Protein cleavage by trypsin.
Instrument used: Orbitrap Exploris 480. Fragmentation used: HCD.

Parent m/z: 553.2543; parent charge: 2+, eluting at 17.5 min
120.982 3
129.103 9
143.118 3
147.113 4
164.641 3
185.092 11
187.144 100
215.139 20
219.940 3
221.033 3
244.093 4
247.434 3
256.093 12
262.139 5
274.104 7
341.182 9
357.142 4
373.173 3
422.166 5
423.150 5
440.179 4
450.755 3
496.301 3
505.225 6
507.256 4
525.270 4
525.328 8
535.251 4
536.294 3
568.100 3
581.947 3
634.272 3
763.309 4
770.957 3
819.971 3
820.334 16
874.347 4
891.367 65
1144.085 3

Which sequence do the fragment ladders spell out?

The precursor at m/z 553.2543, charge 2+, has a neutral mass of 1104.494 Da.

y-ion series, C-terminus onward, starting at 19.018 (water plus a proton):
y1 147.113: +128.095 = K
y2 262.139: +115.026 = D
y4 505.225: +243.086 = a gap that may be D + Q, or E + N, or G + W (this step gives no order)
y5 634.272: +129.047 = E
y6 763.309: +129.037 = E
y7 820.334: +57.025 = G
y8 891.367: +71.033 = A
MH+ exceeds the last y ion by 214.13, corresponding to a gap that may be L/I + T (this step gives no order)

Result: [214.13]AGEE[243.086]DK, incomplete where a mass is shown.

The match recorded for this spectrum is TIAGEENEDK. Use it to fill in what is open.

TI accounts for the 214.13 gap (calc. 214.132).
NE accounts for the 243.086 gap (calc. 243.086).
The peptide's calculated mass is 1104.493 Da.

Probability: 0.99
Peak identities:
y1-H2O	129.103
y1	147.113
a2	187.144
b2	215.139
int EN	244.093
y2	262.139
y3-H2O	373.173
y4	505.225
y5	634.272
y6	763.309
y7	820.334
y8-NH3	874.347
y8	891.367